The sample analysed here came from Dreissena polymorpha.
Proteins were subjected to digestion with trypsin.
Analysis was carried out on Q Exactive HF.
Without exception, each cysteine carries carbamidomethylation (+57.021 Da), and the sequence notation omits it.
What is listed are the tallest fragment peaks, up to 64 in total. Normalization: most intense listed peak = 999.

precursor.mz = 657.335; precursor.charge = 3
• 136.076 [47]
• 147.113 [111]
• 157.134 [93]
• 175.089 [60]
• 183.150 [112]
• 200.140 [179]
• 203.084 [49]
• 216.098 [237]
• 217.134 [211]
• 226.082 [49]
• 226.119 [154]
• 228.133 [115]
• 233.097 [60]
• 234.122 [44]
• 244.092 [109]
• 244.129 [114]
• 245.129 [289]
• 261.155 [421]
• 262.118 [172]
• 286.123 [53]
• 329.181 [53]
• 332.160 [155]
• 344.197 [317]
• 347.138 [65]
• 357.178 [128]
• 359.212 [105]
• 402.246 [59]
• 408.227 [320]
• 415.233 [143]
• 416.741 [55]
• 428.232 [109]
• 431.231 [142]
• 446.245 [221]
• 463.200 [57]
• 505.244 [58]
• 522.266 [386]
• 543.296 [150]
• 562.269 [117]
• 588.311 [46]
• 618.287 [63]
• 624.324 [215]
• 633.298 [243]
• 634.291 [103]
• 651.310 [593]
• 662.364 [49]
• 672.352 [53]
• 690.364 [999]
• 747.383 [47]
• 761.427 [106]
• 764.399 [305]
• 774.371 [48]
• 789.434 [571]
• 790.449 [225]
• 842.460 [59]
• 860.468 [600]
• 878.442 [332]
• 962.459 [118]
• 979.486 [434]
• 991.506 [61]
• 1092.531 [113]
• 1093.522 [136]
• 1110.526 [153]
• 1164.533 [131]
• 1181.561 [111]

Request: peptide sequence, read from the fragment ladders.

The precursor ion at m/z 657.335 carries charge 3+, so its neutral mass is 1968.983 Da.

y series, reading in from the C-terminus, initial value water plus a proton (19.018):
y1 147.113: +128.095 = K
y2 261.155: +114.042 = N
y3 408.227: +147.072 = F
y4 522.266: +114.039 = N
y5 651.310: +129.044 = E
y6 764.399: +113.089 = L/I
y7 878.442: +114.043 = N
y8 979.486: +101.044 = T
y9 1110.526: +131.040 = M
y10 1181.561: +71.035 = A
From the last y ion to the intact peptide (MH+): 788.43 = a gap, not read here

b series, read from the N-terminus, beginning at a proton (1.007):
b? 359.212: +358.205 = a gap, not read here
b? 446.245: +87.033 = S
b? 543.296: +97.051 = P
b? 690.364: +147.068 = F
b? 789.434: +99.070 = V
b? 860.468: +71.034 = A
b? 991.506: +131.038 = M

Combined: {358.205}SPFVAMTNLENFNK. These steps give only the mass of each gap. Any L could be I.

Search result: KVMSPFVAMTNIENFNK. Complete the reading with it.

358.205 = KVM (calculated 358.204)
Whole peptide: calculated 1968.980 Da, measured 1968.983.

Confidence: 0.99
Marked peaks:
147.113,y1
175.089,internal AM-CO
200.140,internal NI-CO
203.084,internal AM
216.098,internal TN
217.134,internal PF-CO
226.082,internal EN-H2O
228.133,internal NI
233.097,internal MT
234.122,internal NF-CO
244.092,internal EN
244.129,y2-NH3
245.129,internal PF
261.155,y2
262.118,internal NF
329.181,internal TNI
332.160,internal SPF
344.197,internal PFV
347.138,internal MTN
357.178,internal NIE
359.212,b3
408.227,y3
415.233,internal PFVA
428.232,b4-H2O
431.231,internal SPFV
446.245,b4
463.200,internal MSPF
505.244,y4-NH3
522.266,y4
543.296,b5
633.298,y5-H2O
634.291,y5-NH3
651.310,y5
672.352,b6-H2O
690.364,b6
764.399,y6
789.434,b7
842.460,b8-H2O
860.468,b8
878.442,y7
962.459,y8-NH3
979.486,y8
991.506,b9
1110.526,y9
1164.533,y10-NH3
1181.561,y10